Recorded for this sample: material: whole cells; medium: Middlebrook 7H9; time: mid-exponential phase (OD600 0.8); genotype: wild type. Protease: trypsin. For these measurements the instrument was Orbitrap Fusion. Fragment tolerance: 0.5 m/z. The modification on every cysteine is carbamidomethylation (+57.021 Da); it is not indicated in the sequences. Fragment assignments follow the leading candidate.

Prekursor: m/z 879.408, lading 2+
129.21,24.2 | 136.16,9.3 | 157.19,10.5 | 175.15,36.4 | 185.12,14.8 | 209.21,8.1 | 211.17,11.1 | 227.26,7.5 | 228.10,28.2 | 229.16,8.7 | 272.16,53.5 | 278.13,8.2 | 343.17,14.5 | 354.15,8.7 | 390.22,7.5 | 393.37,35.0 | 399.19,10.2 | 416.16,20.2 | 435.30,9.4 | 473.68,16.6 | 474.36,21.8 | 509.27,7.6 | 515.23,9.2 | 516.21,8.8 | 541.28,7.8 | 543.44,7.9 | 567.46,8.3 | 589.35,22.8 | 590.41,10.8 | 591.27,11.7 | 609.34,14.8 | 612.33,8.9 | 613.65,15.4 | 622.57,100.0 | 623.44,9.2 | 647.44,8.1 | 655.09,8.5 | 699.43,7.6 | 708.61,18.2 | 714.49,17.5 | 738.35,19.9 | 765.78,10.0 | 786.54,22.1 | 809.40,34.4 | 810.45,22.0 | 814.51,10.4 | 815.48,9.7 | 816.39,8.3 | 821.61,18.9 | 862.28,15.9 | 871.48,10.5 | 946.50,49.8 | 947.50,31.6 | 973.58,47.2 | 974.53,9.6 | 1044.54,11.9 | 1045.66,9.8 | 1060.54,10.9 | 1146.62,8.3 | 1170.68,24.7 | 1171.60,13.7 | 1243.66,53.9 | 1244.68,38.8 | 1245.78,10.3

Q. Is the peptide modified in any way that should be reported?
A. None.

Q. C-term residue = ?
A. R, arginine.

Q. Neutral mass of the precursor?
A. A neutral mass of 1756.801 Da follows from (m/z − 1.00728) × 2.

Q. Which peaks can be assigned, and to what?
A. 157.19 is y1-H2O | 175.15 is y1 | 211.17 is b2-NH3 | 228.10 is b2 | 343.17 is b3 | 393.37 is y3 | 473.68 is y8²⁺ | 515.23 is b5 | 591.27 is y5-H2O | 609.34 is y5 | 612.33 is b6 | 622.57 is y11²⁺ | 708.61 is y13²⁺ | 738.35 is y6 | 765.78 is y14²⁺ | 809.40 is y7 | 810.45 is y7 M+1 | 946.50 is y8 | 947.50 is y8 M+1 | 1146.62 is y10 | 1243.66 is y11 | 1244.68 is y11 M+1

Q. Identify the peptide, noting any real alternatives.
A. VQDGDPSIHAETDAFR, probability 99%

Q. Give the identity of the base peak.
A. Peak at m/z 622.57, assigned y11²⁺: the last 11 residues (PSIHAETDAFR), charge 2+.

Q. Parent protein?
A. Cytosine deaminase (MSMEI_4569, I7GCP7), residues 53 to 68 (other genes whose proteins hold it: 1).

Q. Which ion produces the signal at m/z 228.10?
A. The identity of the m/z 228.10 peak is b2: the first 2 residues (VQ), charge 1+.